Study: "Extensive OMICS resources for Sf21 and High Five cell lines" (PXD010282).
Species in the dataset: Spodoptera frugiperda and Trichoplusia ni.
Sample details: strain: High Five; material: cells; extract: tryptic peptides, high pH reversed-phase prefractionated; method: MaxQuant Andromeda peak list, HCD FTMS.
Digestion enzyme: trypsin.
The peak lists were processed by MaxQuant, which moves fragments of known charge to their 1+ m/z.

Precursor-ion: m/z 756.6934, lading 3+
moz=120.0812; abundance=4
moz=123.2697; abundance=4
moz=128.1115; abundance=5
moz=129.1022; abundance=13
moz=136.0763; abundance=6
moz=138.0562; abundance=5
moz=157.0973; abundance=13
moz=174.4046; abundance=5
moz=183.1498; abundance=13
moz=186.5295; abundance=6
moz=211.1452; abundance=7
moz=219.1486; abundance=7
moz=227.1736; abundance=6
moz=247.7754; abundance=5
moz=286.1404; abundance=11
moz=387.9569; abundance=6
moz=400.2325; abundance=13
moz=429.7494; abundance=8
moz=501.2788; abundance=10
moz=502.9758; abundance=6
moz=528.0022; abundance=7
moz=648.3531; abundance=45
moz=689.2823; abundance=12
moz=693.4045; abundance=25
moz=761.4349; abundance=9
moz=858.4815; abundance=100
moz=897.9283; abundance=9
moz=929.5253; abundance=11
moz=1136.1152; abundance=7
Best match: GVEFPM[+15.9949]TDLDAM[+15.9949]APIFTPQR, very likely, 90%
Modified residues: oxidation on M6 and oxidation on M12
Elemental formula: C100H154N24O32S2
Bond coverage: 8 of 19
Fragment annotation:
ion	m/z
Imm-F	120.0812
a2	129.1022
b2	157.0973
int(PI-CO)	183.1498
int(PI)	211.1452
b3	286.1404
y3	400.2325
y7++	429.7494
y4	501.2788
y5	648.3531
int(PM[+15.9949]TDLD)	689.2823
y6	761.4349
y7	858.4815
y8	929.5253